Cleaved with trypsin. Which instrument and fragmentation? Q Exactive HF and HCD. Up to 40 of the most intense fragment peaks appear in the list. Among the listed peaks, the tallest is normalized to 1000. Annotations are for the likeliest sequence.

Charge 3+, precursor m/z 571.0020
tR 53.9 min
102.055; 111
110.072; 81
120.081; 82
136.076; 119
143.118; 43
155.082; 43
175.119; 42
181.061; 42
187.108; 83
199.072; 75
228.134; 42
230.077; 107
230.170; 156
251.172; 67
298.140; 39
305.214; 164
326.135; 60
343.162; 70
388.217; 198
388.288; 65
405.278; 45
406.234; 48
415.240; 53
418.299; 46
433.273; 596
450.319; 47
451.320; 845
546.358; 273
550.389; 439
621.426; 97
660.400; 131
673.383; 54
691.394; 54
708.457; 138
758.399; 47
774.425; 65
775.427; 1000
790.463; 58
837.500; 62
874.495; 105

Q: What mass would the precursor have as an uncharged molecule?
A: Subtract 1.00728 from the m/z and multiply the result by 3: 1709.984 Da.

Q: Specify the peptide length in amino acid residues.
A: Length: 10 residues.

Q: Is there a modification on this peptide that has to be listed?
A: Yes, specifically a TMTpro tag on the N-terminus and a TMTpro tag on K10.

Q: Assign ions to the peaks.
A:
imm(E): 102.055
internal LN: 228.134
internal ND: 230.077
whole tag: 305.214
internal LND: 343.162
a1: 405.278
b1: 433.273
y1: 451.320
b2: 546.358
y2: 550.389
y3: 621.426
b3: 660.400
y4: 708.457
b4-NH3: 758.399
b4: 775.427
y5: 837.500
b5: 874.495

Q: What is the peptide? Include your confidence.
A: (+304.21)-QLNDVESAVK(+304.21) (prob. 99%)